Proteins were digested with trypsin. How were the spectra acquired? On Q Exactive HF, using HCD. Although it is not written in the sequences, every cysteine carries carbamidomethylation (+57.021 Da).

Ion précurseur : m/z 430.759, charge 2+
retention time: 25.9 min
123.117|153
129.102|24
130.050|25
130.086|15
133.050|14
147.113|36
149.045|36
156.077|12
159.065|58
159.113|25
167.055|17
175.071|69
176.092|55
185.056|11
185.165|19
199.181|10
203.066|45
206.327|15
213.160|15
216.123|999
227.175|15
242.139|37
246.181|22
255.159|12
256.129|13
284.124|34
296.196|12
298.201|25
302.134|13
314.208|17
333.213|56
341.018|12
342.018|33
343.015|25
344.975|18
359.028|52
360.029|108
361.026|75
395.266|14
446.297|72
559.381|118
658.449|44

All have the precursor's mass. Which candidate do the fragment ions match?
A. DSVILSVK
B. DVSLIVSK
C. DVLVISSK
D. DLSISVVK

Choose A, DSVILSVK. Matched b and y ions stand at 8 for A, 5 for B, 1 for C and 2 for D.

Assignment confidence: 0.99
Matched peaks: [(559.381, "y5"), (446.297, "y4"), (175.071, "a2"), (333.213, "y3"), (203.066, "b2"), (658.449, "y6"), (147.113, "y1"), (284.124, "b3-H2O"), (129.102, "y1-H2O"), (246.181, "y2"), (314.208, "int(ILS)"), (130.086, "y1-NH3"), (302.134, "b3"), (296.196, "int(ILS-H2O)"), (185.056, "b2-H2O")]